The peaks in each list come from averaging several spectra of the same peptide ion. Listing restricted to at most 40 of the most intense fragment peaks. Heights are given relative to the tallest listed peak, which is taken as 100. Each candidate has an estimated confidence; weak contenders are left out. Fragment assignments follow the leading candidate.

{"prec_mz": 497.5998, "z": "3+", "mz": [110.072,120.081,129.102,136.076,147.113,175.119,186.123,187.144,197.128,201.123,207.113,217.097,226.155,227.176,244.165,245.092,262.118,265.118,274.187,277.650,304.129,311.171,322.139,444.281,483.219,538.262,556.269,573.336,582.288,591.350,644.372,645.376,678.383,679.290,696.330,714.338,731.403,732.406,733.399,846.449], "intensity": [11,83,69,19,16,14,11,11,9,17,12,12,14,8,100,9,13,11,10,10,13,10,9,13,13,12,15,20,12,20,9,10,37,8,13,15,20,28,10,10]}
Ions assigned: 244.165 = y2+ | 120.081 = Imm-F | 129.102 = y1-H2O+ | 678.383 = y6+ | 573.336 = y5-H2O+ | 591.350 = y5+ | 201.123 = SI internal | 147.113 = y1+ | 714.338 = b7+ | 226.155 = y2-H2O+ | 304.129 = SFS-H2O internal | 483.219 = b5-H2O+ | 696.330 = b7-H2O+ | 444.281 = y4+ | 582.288 = b6-H2O+ | 311.171 = b3-H2O+ | 322.139 = SFS internal
Candidate: EAKN(+0.98)GVNVSFSIPK (90%)
Modifications: deamidation on N4
Chemical formula: C66H107N17O22
Matched intensity: 63%
Backbone bonds with an ion: 6 of 13
Protein: Putrescine-binding periplasmic protein PotF (potF, P31133)

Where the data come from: Sample source (organism): Escherichia coli. Fragmentation was done with HCD.